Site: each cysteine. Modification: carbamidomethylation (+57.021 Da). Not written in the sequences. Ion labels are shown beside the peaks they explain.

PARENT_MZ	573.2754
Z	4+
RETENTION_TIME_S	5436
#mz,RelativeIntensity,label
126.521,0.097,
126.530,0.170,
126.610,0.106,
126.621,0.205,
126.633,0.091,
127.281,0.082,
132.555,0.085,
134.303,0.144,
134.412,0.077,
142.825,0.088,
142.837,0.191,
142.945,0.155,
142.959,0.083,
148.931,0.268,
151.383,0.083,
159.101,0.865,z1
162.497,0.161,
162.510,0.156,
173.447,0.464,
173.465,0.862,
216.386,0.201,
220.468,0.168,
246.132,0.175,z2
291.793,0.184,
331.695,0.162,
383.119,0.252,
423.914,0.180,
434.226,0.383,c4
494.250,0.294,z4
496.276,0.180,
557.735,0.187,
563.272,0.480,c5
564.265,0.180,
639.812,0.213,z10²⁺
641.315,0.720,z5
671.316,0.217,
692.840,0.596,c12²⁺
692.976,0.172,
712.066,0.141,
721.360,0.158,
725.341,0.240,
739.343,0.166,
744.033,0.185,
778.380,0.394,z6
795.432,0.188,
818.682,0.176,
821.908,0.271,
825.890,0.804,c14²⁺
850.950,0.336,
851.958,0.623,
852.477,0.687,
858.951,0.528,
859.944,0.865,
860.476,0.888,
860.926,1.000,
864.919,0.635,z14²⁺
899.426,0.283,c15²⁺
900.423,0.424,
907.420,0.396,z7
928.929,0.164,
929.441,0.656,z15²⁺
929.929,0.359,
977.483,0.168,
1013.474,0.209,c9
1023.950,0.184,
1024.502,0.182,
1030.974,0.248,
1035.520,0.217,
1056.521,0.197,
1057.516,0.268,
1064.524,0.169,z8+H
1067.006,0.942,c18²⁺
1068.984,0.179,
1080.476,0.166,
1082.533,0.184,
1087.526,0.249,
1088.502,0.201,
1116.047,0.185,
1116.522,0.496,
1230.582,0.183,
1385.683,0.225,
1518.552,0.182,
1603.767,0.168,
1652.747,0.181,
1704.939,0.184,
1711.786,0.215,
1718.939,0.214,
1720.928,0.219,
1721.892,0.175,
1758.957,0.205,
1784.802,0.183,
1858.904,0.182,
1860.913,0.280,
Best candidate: TLSDESIYSSQREHFFTSR (99%)
Calculated mass: 2289.0662 Da
Matched intensity: 30%
Bond coverage: 9 of 18
Source protein: Signal-induced proliferation-associated 1-like protein 1 (Sipa1l1, Q8C0T5)
Taxon: Mus musculus
Precursor neutral mass: 2289.072 Da
Order taken from the database: T1-D4, S6-S9, S10-R12, F16-T17

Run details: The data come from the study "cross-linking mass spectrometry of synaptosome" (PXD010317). Species sampled: Mus musculus. Protease: trypsin. Instrument = LTQ Orbitrap Elite; fragmentation = ETD.